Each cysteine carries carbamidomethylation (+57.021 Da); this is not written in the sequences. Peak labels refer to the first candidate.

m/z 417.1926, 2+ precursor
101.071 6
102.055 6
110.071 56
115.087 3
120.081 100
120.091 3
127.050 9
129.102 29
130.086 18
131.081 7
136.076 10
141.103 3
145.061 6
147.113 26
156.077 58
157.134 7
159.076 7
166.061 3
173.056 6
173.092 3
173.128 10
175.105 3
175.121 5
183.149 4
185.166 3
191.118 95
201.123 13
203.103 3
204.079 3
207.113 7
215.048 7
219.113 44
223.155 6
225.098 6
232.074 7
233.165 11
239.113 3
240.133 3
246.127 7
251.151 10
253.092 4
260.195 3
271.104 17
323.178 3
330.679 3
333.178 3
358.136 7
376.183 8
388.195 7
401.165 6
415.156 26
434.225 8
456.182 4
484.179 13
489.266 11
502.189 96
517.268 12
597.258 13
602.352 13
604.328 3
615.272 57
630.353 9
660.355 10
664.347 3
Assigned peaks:
120.081: immonium F
502.189: y5+
191.118: a2+
156.077: y1+
615.272: y6+
110.071: immonium H
219.113: b2+
415.156: y4+
271.104: y2+
201.123: internal IS
597.258: y6-H2O+
484.179: y5-H2O+
173.128: internal IS-CO
127.050: internal SG-H2O
358.136: y3+
145.061: internal SG
253.092: y2-H2O+
Sequences that fit:
1. AFISGSDH: 99%
Modifications: none; Precursor mass error: -1.1 ppm; Intensity explained: 65%; Bond coverage: 6 of 7; Precursor neutral mass: 832.371 Da; Order not fixed by the main ion series: A1-F2

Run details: The sample: run type: standard; material: synthetic tryptic peptide pool. MS instrument: Orbitrap Fusion ETD | fragmentation: HCD. Material: synthetic peptides.